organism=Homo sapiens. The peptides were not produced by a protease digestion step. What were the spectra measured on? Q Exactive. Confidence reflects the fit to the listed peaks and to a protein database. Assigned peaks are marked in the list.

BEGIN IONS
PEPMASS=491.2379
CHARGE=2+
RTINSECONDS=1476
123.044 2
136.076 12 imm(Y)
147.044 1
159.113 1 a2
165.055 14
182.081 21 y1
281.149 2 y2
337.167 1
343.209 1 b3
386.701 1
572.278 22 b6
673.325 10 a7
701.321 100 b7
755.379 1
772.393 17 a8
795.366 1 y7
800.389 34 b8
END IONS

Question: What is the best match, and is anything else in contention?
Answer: SVRGGDEVY 99%

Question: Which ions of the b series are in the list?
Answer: b3, b6, b7 and b8.

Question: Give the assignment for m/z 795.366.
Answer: m/z 795.366 is due to y7, that is, the last 7 residues (RGGDEVY), charge 1+.